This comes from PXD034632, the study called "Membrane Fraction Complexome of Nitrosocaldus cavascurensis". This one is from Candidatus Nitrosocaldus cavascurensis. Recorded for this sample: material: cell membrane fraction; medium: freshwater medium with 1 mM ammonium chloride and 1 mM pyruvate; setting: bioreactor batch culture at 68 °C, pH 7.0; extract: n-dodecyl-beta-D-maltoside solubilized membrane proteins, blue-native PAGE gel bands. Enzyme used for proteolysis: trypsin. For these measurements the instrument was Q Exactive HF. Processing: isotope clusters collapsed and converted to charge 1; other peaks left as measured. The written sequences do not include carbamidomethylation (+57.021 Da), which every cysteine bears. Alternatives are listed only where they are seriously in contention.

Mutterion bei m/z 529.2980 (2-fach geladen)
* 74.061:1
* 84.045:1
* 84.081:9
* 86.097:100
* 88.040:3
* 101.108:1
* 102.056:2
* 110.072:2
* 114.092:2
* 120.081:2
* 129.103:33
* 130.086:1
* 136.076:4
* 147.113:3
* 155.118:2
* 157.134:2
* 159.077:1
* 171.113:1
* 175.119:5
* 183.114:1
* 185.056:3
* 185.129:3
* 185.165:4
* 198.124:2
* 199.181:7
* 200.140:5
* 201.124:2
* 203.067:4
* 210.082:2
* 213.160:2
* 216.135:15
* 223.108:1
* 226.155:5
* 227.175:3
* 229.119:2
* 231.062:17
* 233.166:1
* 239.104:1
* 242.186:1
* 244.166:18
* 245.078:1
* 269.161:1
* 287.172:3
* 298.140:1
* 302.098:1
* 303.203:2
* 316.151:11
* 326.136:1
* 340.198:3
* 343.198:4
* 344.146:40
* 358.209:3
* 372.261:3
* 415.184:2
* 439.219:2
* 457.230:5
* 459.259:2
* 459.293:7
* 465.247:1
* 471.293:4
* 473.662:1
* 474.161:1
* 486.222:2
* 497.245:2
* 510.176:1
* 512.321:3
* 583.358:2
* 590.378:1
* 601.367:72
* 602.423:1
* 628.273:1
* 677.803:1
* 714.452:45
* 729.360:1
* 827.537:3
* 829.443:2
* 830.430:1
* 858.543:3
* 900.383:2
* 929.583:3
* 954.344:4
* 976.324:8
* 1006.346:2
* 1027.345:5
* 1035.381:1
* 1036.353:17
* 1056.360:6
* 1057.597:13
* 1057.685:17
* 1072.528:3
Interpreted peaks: 147.113 -> y1, 244.166 -> y2, 372.261 -> y3, 459.293 -> y4, 601.367 -> y6, 714.452 -> y7, 827.537 -> y8, 231.062 -> b2, 344.146 -> b3, 457.230 -> b4, 129.103 -> y1-H2O, 130.086 -> y1-NH3, 226.155 -> y2-H2O, 512.321 -> y5-H2O, 583.358 -> y6-H2O, 326.136 -> b3-H2O, 439.219 -> b4-H2O, 88.040 -> a1, 203.067 -> a2, 316.151 -> a3, 1057.597 -> parent, 157.134 -> int(IA-CO), 159.077 -> int(AS), 185.129 -> int(IA), 198.124 -> int(SK-H2O), 199.181 -> int(II-CO), 201.124 -> int(DI-CO), 216.135 -> int(SK), 227.175 -> int(II), 229.119 -> int(DI), 269.161 -> int(ASK-H2O), 287.172 -> int(ASK), 343.198 -> int(IAAS), 358.209 -> int(AASK), 84.081 -> immonium K-NH3, 86.097 -> immonium L/I, 101.108 -> immonium K
Candidates:
  DDIIAASKPK [high, 99%]
Calculated mass: 1056.5815 Da; Precursor mass error: -0.1 ppm; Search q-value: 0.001; Source protein: Thermosome subunit (ths, A0A2K5AQY0); Protein positions: 520-529; Organism: Candidatus Nitrosocaldus; Measured neutral mass: 1056.581 Da; Residues whose order the peaks leave open: none